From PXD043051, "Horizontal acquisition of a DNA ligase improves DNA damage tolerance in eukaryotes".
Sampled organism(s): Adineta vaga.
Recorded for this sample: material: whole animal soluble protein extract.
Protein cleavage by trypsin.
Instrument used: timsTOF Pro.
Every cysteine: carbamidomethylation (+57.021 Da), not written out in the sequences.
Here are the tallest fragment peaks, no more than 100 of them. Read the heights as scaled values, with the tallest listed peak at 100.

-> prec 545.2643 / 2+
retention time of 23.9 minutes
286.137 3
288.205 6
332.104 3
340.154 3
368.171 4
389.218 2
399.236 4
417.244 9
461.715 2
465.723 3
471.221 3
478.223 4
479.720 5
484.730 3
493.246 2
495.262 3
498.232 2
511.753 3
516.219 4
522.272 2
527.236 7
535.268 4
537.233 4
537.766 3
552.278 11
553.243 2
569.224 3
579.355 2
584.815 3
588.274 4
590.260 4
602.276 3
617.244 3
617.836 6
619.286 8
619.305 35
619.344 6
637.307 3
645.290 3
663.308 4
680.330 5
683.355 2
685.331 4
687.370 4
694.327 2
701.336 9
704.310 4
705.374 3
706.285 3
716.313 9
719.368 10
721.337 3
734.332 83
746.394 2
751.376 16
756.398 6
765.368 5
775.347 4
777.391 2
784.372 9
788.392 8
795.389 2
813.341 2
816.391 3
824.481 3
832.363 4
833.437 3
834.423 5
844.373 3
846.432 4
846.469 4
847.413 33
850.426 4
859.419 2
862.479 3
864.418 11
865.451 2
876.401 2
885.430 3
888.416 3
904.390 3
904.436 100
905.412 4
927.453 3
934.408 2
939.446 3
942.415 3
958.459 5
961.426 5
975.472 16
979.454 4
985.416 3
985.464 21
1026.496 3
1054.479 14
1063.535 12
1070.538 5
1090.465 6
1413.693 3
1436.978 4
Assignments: 288.205 (y2 +IR) | 417.244 (y3 +E) | 619.305 (y5 +SD) | 734.332 (y6 +D) | 847.413 (y7 +L) | 904.436 (y8 +G) | 975.472 (y9 +A) | 471.221 (b5) | 399.236 (y3-H2O) | 602.276 (y5-NH3) | 716.313 (y6-H2O) | 286.137 (int(GLD))
Matches:
1. NAGLDSDEIR, 99%
Chemical formula: C43H72N14O19 | Monoisotopic mass: 1088.5098 Da | Precursor error: +3.9 ppm | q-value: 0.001 | Observed mass: 1088.514 Da | Order taken from the database: S6-D7, I9-R10